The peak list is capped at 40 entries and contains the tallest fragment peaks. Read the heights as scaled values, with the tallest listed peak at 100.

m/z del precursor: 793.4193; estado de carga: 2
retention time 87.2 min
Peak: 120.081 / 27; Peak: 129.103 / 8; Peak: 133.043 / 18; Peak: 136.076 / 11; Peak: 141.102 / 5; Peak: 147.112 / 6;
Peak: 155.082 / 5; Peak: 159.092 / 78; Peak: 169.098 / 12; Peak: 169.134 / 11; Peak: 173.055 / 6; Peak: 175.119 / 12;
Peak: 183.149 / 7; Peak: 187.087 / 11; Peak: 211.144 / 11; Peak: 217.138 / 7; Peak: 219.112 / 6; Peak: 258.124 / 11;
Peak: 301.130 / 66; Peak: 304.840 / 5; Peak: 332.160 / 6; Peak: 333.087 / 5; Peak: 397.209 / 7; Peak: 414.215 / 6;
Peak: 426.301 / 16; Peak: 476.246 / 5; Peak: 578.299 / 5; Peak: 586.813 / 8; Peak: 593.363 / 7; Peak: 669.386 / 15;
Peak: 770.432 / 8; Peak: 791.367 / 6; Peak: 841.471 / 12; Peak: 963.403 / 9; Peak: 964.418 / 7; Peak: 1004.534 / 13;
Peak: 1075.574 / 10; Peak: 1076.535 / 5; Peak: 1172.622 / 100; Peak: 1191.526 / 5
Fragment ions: 175.119 is y1 +R; 669.386 is y5; 770.432 is y6 +T; 841.471 is y7 +A; 1004.534 is y8 +Y; 1075.574 is y9 +A; 1172.622 is y10 +P; 586.813 is y10++; 301.130 is b2 +(carb)-AW; 414.215 is b3 +L; 578.299 is y10-NH3++; 141.102 is internal-PA-CO; 169.098 is internal-PA; 183.149 is internal-LP-CO; 211.144 is internal-LP; 332.160 is internal-PAY; 120.081 is imm(F); 136.076 is imm(Y); 159.092 is imm(W)
Match: (carb)-AWLPAYATPHFIR
Est. probability: 99%
Elemental formula: C77H108N20O17
Theoretical neutral mass: 1584.8201 Da
Share of listed intensity explained: 71%
Backbone bonds with an ion: 8 of 12
Order taken from the database: A1-W2, P9-I12

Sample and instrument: The sample originates from Homo sapiens. Cleaved with trypsin. Fragmented by HCD.